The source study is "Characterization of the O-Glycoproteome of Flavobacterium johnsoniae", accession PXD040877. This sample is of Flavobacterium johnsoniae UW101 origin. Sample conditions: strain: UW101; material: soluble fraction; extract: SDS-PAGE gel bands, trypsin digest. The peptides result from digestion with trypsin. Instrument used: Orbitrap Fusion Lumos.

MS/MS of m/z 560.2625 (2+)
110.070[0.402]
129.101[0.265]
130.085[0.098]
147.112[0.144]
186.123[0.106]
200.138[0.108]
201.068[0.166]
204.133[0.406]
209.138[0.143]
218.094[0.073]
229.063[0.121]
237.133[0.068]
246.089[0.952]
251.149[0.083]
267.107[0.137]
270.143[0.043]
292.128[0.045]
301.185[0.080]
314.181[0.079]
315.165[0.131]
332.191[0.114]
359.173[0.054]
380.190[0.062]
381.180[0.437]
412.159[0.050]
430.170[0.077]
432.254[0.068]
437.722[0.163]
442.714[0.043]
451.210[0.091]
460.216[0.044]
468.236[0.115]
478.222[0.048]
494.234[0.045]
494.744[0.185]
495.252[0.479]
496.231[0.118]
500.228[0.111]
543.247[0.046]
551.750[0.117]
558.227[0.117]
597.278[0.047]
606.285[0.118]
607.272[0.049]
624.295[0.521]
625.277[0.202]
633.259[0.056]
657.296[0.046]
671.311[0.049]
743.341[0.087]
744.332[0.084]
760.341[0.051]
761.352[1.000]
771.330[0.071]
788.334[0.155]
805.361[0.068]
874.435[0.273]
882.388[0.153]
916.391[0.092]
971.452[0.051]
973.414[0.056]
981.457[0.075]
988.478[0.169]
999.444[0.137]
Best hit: MNIHEYQGK
Confidence in the match: 99%
Modifications: none
Calculated mass: 1118.5179 Da
Matched intensity: 83%
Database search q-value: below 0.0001
Protein: Succinate--CoA ligase [ADP-forming] subunit beta (sucC, A5FHX8)
Residues: 1-9
Peaks accounted for: 110.070 imm. H, 129.101 y1-H2O, 130.085 y1-NH3, 147.112 y1, 186.123 y2-H2O, 204.133 y2, 218.094 a2, 229.063 b2-NH3, 246.089 b2, 251.149 internal IH, 267.107 internal HE, 292.128 internal YQ, 314.181 y3-H2O, 315.165 y3-NH3, 332.191 y3, 359.173 b3, 380.190 internal IHE, 381.180 y6^2, 412.159 internal HEY-H2O, 430.170 internal HEY, 437.722 y7^2, 468.236 a4, 478.222 b4-H2O, 494.234 internal NIHE, 494.744 y8^2, 495.252 y4, 496.231 b4, 551.750 precursor-NH3^2, 558.227 internal HEYQ, 597.278 a5, 606.285 y5-H2O, 624.295 y5, 625.277 b5, 743.341 y6-H2O, 744.332 y6-NH3, 760.341 a6, 761.352 y6, 788.334 b6, 874.435 y7, 916.391 b7, 971.452 y8-NH3, 973.414 b8, 988.478 y8